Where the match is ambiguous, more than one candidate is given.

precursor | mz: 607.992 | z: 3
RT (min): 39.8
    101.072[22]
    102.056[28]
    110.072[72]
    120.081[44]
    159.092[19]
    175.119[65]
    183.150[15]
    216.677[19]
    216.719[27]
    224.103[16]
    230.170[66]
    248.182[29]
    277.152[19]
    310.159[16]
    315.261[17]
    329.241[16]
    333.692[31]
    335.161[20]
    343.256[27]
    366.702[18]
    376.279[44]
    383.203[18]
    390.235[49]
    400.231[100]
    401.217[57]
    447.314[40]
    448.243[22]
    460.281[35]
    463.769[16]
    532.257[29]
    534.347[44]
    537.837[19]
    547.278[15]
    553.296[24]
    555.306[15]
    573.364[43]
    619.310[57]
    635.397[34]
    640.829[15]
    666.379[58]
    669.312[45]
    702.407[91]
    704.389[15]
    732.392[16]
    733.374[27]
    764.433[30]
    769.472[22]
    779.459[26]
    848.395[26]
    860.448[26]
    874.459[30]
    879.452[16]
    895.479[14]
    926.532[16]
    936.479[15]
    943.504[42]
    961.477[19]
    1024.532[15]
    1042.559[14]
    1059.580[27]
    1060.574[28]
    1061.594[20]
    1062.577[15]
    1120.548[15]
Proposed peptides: {"[TMT6plex]-VMIEPSGPIHMPER": "99%"}
Modified residues: a TMT 6/10/11-plex tag on the N-terminus
Monoisotopic mass: 1820.9480 Da
Source protein: Nephronectin (Npnt, A6HVU1)
Observed mass: 1820.954 Da
Residues whose order the peaks leave open: P5-S6, P8-I9, P12-E13
What each peak is: imm. E (102.056), imm. H (110.072), y1 (175.119), whole tag (230.170), b1 (329.241), y5^2 (335.161), y3-18 (383.203), y3 (401.217), b2 (460.281), y4 (532.257), b3 (573.364), y5 (669.312), b4 (702.407), y7 (879.452), y8 (936.479), b7 (943.504), y10 (1120.548)
Probably co-isolated: [TMT6plex]-EHGLIFMETSAK[TMT6plex], 3+, precursor 607.67. Ions: y1 (376.279), y2 (447.314), y3 (534.347), b3 (553.296), y4 (635.397), b4 (666.379), y5 (764.433), b5 (779.459), y6 (895.479), b6 (926.532)

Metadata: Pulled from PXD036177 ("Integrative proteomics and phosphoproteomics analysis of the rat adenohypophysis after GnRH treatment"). Biological source: Rattus norvegicus. Experimental condition: material: adenohypophysis; multiplexed conditions: negative control and GnRH (gonadorelin) treated. Enzyme: trypsin. Instrument and fragmentation method: Q Exactive HF, HCD.